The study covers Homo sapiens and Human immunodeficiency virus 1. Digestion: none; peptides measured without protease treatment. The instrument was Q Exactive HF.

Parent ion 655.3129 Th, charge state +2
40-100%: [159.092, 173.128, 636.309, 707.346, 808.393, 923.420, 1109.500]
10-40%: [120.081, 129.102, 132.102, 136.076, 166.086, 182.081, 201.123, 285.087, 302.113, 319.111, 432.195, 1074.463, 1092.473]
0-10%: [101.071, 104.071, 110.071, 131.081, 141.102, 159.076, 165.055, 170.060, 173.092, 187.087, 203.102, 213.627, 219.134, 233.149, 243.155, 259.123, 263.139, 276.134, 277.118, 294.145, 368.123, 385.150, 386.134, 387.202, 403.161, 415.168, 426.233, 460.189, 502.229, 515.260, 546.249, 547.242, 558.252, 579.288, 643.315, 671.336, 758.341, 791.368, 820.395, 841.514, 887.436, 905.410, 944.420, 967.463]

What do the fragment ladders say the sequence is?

Precursor neutral mass is 1308.611 Da (m/z 655.3129, charge state 2+).

We read the y series from the C-terminus, starting from water plus a proton (19.018):
y1 166.086: +147.068 = F
y2 294.145: +128.059 = Q
y4 579.288: +285.143 = a gap that fits E + R, or V + W (order open)
y5 636.309: +57.021 = G
y6 707.346: +71.037 = A
y7 808.393: +101.047 = T
y8 923.420: +115.027 = D
y9 1109.500: +186.080 = W
What remains between the final y ion and the whole peptide (MH+)? 200.12 = a gap that fits L/I + S, or T + V (order open)

b series, read from the N-terminus, starting from a proton (1.007):
b2 201.123: +200.116 = a gap that fits L/I + S, or T + V (order open)
b3 387.202: +186.079 = W
b4 502.229: +115.027 = D
b ion 887.436: +385.207 = a stretch that the mass alone does not identify
Final b -> MH+ less water: 404.17 = a stretch that the mass alone does not identify

From b 887.436, y 579.288 and the neutral mass: 156.10 = R
From b 887.436, y 294.145 and the neutral mass: 129.04 = E

Putting the steps together: (200.116 Da)WDTAGREQF. This is not a full sequence.

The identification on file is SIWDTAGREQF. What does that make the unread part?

SI accounts for the 200.116 gap (calc. 200.116).
The peptide's calculated mass is 1308.610 Da.

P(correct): 0.99
Peak annotations:
101.071: Q immonium
120.081: F immonium
159.092: W immonium
166.086: y1
173.092: TA internal
173.128: a2
201.123: b2
276.134: y2-H2O
277.118: y2-NH3
294.145: y2
302.113: WD internal
385.150: WDT-H2O internal
387.202: b3
403.161: WDT internal
502.229: b4
546.249: y9-H2O++
579.288: y4
636.309: y5
707.346: y6
791.368: y7-NH3
808.393: y7
887.436: b8
905.410: y8-H2O
923.420: y8
1092.473: y9-NH3
1109.500: y9